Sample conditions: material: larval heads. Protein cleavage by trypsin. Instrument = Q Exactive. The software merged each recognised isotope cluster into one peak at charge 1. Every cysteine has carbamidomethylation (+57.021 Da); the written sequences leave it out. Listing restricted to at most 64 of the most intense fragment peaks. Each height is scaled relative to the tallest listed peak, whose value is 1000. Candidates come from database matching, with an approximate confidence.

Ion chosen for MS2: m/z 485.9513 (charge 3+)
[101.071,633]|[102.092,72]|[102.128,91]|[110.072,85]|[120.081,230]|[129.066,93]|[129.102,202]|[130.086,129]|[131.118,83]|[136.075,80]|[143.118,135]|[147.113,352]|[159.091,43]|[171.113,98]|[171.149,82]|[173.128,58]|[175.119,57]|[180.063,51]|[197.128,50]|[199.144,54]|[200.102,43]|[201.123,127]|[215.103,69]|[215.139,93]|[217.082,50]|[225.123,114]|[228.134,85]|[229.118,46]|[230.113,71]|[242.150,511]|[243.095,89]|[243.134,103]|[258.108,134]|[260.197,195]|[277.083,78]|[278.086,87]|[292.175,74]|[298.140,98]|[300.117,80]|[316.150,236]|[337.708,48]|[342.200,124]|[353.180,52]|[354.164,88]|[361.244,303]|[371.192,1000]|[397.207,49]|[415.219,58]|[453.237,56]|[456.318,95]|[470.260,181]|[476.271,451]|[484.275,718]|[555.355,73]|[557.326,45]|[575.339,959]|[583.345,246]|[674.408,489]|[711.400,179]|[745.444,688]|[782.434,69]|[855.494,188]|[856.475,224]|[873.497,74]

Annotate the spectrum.
101.071 is Q immonium, 129.102 is y1-18, 130.086 is y1-17, 143.118 is int(AV-28), 147.113 is y1, 171.113 is int(AV), 171.149 is int(VV-28), 197.128 is int(TL-18), 199.144 is int(VV), 200.102 is int(QA), 215.103 is int(VD), 215.139 is int(TL), 217.082 is int(DT), 225.123 is b2-17, 228.134 is int(VQ), 230.113 is int(QE-28), 242.150 is b2, 243.134 is int(EL), 258.108 is int(QE), 260.197 is y2, 298.140 is int(VDT-18), 316.150 is int(VDT), 337.708 is y6^2+, 342.200 is int(ELV), 353.180 is b3-18, 354.164 is b3-17, 361.244 is y3, 371.192 is b3, 415.219 is int(VVDT), 470.260 is int(QELV), 476.271 is y4, 484.275 is b4, 557.326 is y5-18, 575.339 is y5, 583.345 is b5, 674.408 is y6, 711.400 is b6, 745.444 is y7, 782.434 is b7, 855.494 is y8-18, 856.475 is y8-17, 873.497 is y8

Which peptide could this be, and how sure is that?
{"IQELVQAVVDTLK": 0.99}

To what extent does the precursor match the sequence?
The theoretical value, m/z 485.9521, yields a relative error of -1.6 ppm.

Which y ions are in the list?
y1, y2, y3, y4, y5, y6, y7 and y8.